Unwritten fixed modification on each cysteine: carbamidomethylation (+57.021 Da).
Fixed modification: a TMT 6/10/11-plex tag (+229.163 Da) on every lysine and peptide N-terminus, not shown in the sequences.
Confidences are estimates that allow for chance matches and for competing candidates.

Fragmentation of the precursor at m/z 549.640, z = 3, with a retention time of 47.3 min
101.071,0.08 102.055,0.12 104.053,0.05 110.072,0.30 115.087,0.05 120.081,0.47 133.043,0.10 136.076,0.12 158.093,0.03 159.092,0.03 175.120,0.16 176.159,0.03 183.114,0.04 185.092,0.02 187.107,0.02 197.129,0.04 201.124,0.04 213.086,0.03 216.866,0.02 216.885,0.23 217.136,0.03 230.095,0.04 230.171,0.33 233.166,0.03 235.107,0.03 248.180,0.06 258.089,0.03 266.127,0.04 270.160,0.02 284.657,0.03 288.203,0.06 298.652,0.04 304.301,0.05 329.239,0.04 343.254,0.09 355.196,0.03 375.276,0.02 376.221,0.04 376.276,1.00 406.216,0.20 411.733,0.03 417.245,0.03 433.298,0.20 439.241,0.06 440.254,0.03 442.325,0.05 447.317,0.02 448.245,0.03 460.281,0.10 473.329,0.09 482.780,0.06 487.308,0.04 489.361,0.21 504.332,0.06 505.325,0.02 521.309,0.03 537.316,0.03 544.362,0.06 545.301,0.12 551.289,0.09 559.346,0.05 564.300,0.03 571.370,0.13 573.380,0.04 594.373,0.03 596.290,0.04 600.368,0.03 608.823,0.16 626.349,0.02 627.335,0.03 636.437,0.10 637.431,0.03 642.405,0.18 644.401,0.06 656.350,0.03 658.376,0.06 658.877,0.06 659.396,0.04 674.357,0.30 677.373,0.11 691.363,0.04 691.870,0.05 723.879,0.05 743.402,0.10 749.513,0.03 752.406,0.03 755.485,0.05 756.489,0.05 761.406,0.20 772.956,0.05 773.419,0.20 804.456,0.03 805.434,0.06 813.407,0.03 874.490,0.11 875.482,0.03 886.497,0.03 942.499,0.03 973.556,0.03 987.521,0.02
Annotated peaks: [(175.120, "y1+ +R"), (288.203, "y2+ +I"), (417.245, "y3+ +E"), (545.301, "y4+ +Q"), (674.357, "y5+ +E"), (773.419, "y6+ +V"), (886.497, "y7+ +L"), (329.239, "b1+ +V"), (460.281, "b2+ +M"), (559.346, "b3+ +V"), (761.406, "b5+ +DS"), (874.490, "b6+ +L"), (973.556, "b7+ +V"), (158.093, "y1-NH3+"), (743.402, "b5-H2O+"), (101.071, "immonium Q"), (102.055, "immonium E"), (104.053, "immonium M"), (230.171, "whole tag")]
Top candidate: VMVDSLVEQEIR (99%)
Modifications: only the fixed ones; Chemical formula: C68[13C]4H124N17[15N]O23S; Calculated mass: 1645.8912 Da; Share of listed intensity explained: 26%; Cleavages seen: 10 of 11; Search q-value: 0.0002; Protein match: Nuclear pore complex protein Nup107 (Nup107, P52590); Location: 456-467

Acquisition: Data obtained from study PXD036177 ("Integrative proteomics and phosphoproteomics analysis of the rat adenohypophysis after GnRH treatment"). Sample origin: Rattus norvegicus. Recorded for this sample: material: adenohypophysis; multiplexed conditions: negative control and GnRH (gonadorelin) treated. Enzymatic digestion was performed using trypsin. How were the spectra acquired? On Q Exactive HF, using HCD.